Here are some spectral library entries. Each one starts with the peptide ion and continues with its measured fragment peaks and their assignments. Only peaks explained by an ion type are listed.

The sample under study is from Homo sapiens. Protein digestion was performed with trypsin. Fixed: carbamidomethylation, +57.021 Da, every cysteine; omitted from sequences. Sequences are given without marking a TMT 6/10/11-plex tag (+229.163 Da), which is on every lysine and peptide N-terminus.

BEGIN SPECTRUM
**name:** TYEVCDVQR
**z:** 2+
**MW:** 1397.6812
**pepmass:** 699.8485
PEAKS
402.246(100) [y3];997.451(98) [b6];175.119(90) [y1];623.324(78) [b3];230.170(68) [intact tag];722.394(35) [b4];331.218(29) [b1];776.375(24) [y6];286.151(22) [y2-NH3];1068.478(20) [y8];
276.065(20) [int CD];375.133(20) [int VCD];595.330(18) [a3];158.092(15) [y1-NH3];882.422(14) [b5];905.415(13) [y7];303.223(13) [a1];677.305(13) [y5];133.043(12) [immonium C(cam)];112.087(11) [immonium R-NH3];
979.442(7) [b6-H2O];303.177(7) [y2];1096.519(7) [b7];293.112(6) [int YE];466.288(5) [a2];101.071(5) [immonium Q];392.182(5) [int YEV];385.219(5) [y3-NH3]
END SPECTRUM
Posterior probability: 0.99

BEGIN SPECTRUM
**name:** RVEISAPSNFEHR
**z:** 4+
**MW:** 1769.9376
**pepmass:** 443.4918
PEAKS
120.081(100) [immonium F];312.178(72) [y2];885.535(69) [b6];175.119(68) [y1];814.499(57) [b5];857.541(48) [a6];110.072(47) [immonium H];441.221(27) [y3];614.382(22) [b3];796.484(21) [b5-H2O];
588.288(18) [y4];597.356(16) [b3-NH3];423.209(12) [y3-H2O];249.098(10) [int EH-H2O];526.307(9) [b8-H2O++];702.330(9) [y5];772.335(8) [y6-NH3];294.168(8) [y2-H2O];789.355(8) [y6];299.135(7) [int PSN];
102.055(7) [immonium E];112.087(7) [immonium R-NH3];491.799(7) [b7++];535.312(7) [b8++];685.303(7) [y5-NH3];267.108(6) [int EH];786.502(6) [a5];434.265(6) [b6-H2O++]
END SPECTRUM
Posterior probability: 0.99

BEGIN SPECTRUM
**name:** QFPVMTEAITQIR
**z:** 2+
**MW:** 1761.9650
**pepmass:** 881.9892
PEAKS
358.229(100) [b1];1258.684(57) [y11];230.171(51) [intact tag];505.298(43) [b2];701.423(31) [b4];330.234(30) [a1];477.304(23) [a2];175.119(22) [y1];1405.745(11) [y12];1133.594(10) [b8];
1062.558(9) [b7];158.093(9) [y1-NH3];832.456(8) [b5];517.312(6) [y4]
END SPECTRUM
Posterior probability: 0.99